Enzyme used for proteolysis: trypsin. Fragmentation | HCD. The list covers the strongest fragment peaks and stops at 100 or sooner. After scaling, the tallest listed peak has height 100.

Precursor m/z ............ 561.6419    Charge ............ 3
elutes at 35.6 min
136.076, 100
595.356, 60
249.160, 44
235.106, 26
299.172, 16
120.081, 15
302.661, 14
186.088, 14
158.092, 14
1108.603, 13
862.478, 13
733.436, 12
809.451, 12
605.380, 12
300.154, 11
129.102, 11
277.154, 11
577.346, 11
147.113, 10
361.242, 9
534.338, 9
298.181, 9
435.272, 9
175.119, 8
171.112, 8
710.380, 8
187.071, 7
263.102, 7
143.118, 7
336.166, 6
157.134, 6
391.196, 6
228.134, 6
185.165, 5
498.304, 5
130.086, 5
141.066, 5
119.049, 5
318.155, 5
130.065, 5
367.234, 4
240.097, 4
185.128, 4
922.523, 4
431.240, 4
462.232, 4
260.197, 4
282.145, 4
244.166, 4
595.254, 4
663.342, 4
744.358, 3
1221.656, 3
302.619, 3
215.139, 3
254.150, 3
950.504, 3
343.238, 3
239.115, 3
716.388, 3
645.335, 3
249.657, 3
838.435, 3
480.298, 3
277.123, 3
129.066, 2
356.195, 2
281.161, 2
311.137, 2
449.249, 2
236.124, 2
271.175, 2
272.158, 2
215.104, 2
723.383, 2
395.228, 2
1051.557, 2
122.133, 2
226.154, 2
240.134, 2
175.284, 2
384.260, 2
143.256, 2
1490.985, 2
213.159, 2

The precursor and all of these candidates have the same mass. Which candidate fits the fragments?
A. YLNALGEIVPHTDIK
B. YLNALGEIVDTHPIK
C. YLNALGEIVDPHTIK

Choice C (YLNALGEIVDPHTIK). Ion types: b and y; matched: 9 for A, 11 for B and 14 for C.

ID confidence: secure, 99%
Annotated peaks: y1-18 (129.10); y1-17 (130.09); imm. Y (136.08); LG-28 internal (143.12); y1 (147.11); AL-28 internal (157.13); NA-28 internal (158.09); LG internal (171.11); AL internal (185.13); IV-28 internal (185.17); NA internal (186.09); GE internal (187.07); IV internal (213.16); VD internal (215.10); TI internal (215.14); LN internal (228.13); HT internal (239.12); a2 (249.16); y4^2 (249.66); y2 (260.20); b2 (277.15); LGE-18 internal (282.15); y5^2 (298.18); LNA internal (299.17); LGE internal (300.15); PHT-18 internal (318.16); PHT internal (336.17); y3-18 (343.24); NALG internal (356.20); y3 (361.24); b3 (391.20); PHTI internal (449.25); b4 (462.23); y4-18 (480.30); y4 (498.30); y5-18 (577.35); y5 (595.36); y6 (710.38); b7-17 (744.36); y7 (809.45); y8 (922.52); y10 (1108.60)